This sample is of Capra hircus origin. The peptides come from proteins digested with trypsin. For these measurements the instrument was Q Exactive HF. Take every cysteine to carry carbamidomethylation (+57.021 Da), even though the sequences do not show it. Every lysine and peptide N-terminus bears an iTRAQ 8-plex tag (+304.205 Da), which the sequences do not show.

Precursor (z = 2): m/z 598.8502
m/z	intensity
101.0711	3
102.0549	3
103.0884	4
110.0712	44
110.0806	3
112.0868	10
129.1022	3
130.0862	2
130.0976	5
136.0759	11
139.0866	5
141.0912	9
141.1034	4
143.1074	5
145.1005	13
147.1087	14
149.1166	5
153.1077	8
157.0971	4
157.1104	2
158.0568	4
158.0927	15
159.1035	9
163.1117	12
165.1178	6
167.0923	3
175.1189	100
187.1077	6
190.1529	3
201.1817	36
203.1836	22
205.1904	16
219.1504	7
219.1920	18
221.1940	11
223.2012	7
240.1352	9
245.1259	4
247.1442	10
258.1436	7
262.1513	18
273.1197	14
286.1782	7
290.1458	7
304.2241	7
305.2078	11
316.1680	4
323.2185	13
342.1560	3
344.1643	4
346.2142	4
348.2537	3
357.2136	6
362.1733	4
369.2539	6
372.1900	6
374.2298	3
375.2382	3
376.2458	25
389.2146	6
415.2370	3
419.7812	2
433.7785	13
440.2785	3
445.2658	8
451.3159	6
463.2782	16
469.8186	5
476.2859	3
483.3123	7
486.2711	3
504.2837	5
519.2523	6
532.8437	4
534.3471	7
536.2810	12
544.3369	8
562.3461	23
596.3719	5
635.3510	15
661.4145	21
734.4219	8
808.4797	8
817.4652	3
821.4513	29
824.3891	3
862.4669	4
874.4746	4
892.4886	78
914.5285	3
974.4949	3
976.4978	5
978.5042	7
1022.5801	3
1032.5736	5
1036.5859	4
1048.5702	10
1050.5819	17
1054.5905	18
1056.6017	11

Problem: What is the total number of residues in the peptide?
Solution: Number of residues: 8.

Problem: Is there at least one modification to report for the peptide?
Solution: No, none.

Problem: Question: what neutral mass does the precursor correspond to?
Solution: Using (m/z − 1.00728) × 2, the mass is 1195.686 Da.

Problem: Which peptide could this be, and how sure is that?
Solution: {"ASVVFVDR": "99%"}

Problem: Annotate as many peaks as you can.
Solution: 175.1189 is y1, 290.1458 is y2, 389.2146 is y3, 536.2810 is y4, 635.3510 is y5, 734.4219 is y6, 821.4513 is y7, 376.2458 is b1, 463.2782 is b2, 562.3461 is b3, 661.4145 is b4, 808.4797 is b5, 1022.5801 is b7, 158.0927 is y1-NH3, 273.1197 is y2-NH3, 372.1900 is y3-NH3, 519.2523 is y4-NH3, 445.2658 is b2-H2O, 544.3369 is b3-H2O, 348.2537 is a1, 534.3471 is a3, 286.1782 is internal-SVV, 346.2142 is internal-VVF, 362.1733 is internal-FVD, 112.0868 is immonium R-NH3

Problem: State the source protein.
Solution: Sec1 family domain containing 2 (SCFD2, A0A452ERY4), residues 267 to 274; number of other genes with the same peptide: 1.